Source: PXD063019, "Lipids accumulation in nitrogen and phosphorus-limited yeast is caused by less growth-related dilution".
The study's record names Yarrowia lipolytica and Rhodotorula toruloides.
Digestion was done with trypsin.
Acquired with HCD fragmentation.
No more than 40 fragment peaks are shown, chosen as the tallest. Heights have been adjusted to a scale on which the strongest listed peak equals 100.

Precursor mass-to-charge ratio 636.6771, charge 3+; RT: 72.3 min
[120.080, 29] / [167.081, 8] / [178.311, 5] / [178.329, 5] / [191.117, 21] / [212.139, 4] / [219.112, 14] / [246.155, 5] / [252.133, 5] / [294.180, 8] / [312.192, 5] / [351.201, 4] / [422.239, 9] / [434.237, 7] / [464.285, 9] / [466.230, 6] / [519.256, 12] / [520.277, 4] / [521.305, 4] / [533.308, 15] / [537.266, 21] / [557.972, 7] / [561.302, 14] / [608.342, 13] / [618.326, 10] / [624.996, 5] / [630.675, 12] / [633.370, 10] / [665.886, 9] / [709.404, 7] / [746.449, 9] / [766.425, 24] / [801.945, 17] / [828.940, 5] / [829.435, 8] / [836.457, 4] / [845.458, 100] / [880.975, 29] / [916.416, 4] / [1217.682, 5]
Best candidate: FASANSIEQTLLASATRK, confident, 99%
Modified residues: none
Elemental formula: C82H138N24O28
Mass error: -0.9 ppm
Bonds covered: 9 of 17
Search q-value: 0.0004
Source protein: BY PROTMAP: gi|472583352|gb|EMS20995.1| SNF3 family helicase/atpase [Rhodosporidium toruloides NP11] gi|647401772|emb|CDR48127.1| RHTO0S16e01838g1_1 [Rhodosporidium toruloides] (FGENESH: predicted gene_2.250, A0A0K3C9L0)
Taxon: Rhodotorula toruloides
Measured neutral mass: 1907.009 Da
Residues whose order the peaks leave open: E8-L11, A13-K18
Fragment assignments: 120.080 immonium F, 191.117 a2, 219.112 b2, 630.675 precursor-H2O(3+), 633.370 y6, 665.886 y12(2+), 709.404 y13(2+), 746.449 y7, 766.425 y14(2+), 801.945 y15(2+), 836.457 y16-H2O(2+), 845.458 y16(2+), 880.975 y17(2+), 1217.682 y11